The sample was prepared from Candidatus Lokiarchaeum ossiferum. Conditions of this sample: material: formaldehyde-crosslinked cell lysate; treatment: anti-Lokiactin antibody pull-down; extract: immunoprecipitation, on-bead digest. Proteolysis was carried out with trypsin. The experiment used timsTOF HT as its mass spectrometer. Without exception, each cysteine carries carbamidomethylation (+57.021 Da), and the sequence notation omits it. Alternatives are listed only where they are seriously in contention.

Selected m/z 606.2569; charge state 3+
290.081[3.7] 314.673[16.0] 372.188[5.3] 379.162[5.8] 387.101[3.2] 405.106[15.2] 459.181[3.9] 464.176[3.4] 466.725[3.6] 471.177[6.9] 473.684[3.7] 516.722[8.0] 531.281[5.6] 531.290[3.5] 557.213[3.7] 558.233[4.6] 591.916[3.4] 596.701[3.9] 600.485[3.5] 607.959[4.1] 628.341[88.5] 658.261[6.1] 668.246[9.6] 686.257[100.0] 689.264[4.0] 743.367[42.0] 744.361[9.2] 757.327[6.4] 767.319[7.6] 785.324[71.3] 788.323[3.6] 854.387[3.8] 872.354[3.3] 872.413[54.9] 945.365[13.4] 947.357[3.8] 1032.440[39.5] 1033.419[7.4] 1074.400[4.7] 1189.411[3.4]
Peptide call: GHGMSSEVCEDPENIR
Certainty: 90%
PTMs: only the fixed ones | Chemical formula: C71H113N23O29S2 | Precursor mass error: -1.5 ppm | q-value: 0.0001 | Protein match: 1-deoxy-D-xylulose-5-phosphate synthase (NEF87_004248, A0ABY6HWR4) | Taxon: Candidatus Lokiarchaeum | Neutral mass: 1815.749 Da
Peak assignments: 531.290 -> y4, 628.341 -> y5, 314.673 -> y5++, 743.367 -> y6, 372.188 -> y6++, 872.413 -> y7, 1032.440 -> y8, 516.722 -> y8++, 557.213 -> b6, 686.257 -> b7, 785.324 -> b8, 945.365 -> b9, 1074.400 -> b10, 1189.411 -> b11, 854.387 -> y7-H2O, 668.246 -> b7-H2O, 767.319 -> b8-H2O, 464.176 -> b9-H2O++, 658.261 -> a7, 757.327 -> a8, 290.081 -> int CE, 405.106 -> int CED